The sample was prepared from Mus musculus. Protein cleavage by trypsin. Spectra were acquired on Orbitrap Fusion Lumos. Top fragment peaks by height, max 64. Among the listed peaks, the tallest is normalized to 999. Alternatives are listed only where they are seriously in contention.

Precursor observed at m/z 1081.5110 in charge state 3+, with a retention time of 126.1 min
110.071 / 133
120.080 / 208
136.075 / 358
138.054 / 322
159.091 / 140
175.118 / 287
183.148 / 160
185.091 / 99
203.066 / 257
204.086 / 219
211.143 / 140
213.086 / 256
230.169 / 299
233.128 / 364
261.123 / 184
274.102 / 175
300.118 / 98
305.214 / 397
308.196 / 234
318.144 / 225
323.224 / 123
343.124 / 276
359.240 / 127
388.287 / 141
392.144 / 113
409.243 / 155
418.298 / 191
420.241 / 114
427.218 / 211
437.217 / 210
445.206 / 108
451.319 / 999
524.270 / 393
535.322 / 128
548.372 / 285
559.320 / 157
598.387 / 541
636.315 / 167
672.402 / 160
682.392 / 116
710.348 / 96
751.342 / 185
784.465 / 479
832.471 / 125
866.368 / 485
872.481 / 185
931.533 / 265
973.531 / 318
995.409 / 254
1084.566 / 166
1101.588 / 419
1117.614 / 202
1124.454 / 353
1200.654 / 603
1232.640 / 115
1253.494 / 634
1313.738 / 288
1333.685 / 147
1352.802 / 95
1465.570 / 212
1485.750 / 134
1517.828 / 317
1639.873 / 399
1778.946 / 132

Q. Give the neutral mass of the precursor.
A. A neutral mass of 3241.511 Da follows from (m/z − 1.00728) × 3.

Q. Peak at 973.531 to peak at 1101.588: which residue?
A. The peaks are 128.057 apart, matching glutamine (Q) with residue mass 128.059.

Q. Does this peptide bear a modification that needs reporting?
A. Yes. On the peptide: a TMTpro tag on the N-terminus.

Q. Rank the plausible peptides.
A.
* [TMTpro]-DTDDDEEEPDPYGFIVQTAEIAEIAR (prob. 0.99)

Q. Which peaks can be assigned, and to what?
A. 175.118 is y1 | 359.240 is y3 | 559.320 is y5 | 672.402 is y6 | 872.481 is y8 | 973.531 is y9 | 1101.588 is y10 | 1200.654 is y11 | 1313.738 is y12 | 1517.828 is y14 | 420.241 is b1 | 636.315 is b3 | 751.342 is b4 | 866.368 is b5 | 995.409 is b6 | 1124.454 is b7 | 1253.494 is b8 | 1465.570 is b10 | 1084.566 is y10-17 | 318.144 is int. PYG | 120.080 is Imm-F | 136.075 is Imm-Y | 305.214 is tag ion

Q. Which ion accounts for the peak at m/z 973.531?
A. At m/z 973.531: y9, corresponding to the last 9 residues (TAEIAEIAR), charge 1+.

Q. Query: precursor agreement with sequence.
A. Calculation gives m/z 1081.5110, hence an error of 0.0 ppm.

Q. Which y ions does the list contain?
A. y1, y3, y5, y6, y8, y9, y10, y11, y12 and y14.

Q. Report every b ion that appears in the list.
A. b1, b3, b4, b5, b6, b7, b8 and b10.